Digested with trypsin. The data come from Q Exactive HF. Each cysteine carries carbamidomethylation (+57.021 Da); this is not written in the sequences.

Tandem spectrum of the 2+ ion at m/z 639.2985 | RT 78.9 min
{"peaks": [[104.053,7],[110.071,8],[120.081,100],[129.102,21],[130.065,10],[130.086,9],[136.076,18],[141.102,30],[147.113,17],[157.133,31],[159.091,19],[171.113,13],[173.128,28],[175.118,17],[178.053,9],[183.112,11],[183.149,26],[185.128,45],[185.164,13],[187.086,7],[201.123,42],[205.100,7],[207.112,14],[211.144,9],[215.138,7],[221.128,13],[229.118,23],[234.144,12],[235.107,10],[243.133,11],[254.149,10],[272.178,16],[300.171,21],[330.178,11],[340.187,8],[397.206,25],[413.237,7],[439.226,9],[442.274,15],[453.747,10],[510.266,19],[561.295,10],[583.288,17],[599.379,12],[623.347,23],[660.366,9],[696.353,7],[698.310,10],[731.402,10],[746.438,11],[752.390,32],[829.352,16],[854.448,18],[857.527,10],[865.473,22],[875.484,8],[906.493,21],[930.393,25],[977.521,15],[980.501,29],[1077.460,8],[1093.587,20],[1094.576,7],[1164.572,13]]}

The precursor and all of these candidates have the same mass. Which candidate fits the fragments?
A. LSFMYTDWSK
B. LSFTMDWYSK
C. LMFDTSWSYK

Candidate B: LSFTMDWYSK.

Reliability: 0.99
Assigned peaks:
147.11: y1
234.14: y2
397.21: y3
583.29: y4
698.31: y5
829.35: y6
930.39: y7
1077.46: y8
201.12: b2
129.10: y1-H2O
130.09: y1-NH3
183.11: b2-H2O
330.18: b3-H2O
173.13: a2
104.05: immonium M
120.08: immonium F
136.08: immonium Y
159.09: immonium W
Likely co-fragmented peptide: LALDIEIATYR/2 at m/z 639.36, with y1 175.12, b2 185.13, b4 413.24, y3 439.23, y4 510.27, y5 623.35, y6 752.39, y7 865.47, y8 980.50, y9 1093.59